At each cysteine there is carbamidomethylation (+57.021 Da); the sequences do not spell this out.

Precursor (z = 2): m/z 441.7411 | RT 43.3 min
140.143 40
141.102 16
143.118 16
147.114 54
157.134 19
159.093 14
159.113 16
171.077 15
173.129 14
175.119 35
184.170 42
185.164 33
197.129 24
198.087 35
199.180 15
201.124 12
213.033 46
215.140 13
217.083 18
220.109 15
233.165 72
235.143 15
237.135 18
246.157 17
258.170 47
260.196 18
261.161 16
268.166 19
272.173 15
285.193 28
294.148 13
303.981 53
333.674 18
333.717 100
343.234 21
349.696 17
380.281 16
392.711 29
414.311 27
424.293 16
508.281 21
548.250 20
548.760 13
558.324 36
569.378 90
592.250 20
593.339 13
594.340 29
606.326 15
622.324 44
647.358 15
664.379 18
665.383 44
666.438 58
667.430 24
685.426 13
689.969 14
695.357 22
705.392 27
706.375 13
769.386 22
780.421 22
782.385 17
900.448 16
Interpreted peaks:
ion	m/z
y1+	147.114
a2+	233.165
b2+	261.161
y2+	294.148
y3-CH4SO+	343.234
y4+	508.281
y5-CH4SO+	558.324
y5+	622.324
y6-CH4SO+	705.392
y6+	769.386
Best hit: LFNTLM[Oxidation]K
ID confidence: 0.90
Alternatives: none
Formula: C40H67N9O11S; Calculated mass: 881.4681 Da; Mass error: -0.5 ppm; Bond coverage: 5 of 6; Precursor neutral mass: 881.468 Da; Order not shown by the fragments: T4-L5

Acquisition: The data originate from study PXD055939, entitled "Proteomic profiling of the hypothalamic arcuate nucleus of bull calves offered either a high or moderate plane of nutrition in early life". The origin of the sample is Bos taurus. Experimental condition: material: hypothalamic arcuate nucleus. The proteins underwent trypsin digestion. How were the spectra acquired? On Q Exactive HF, using HCD.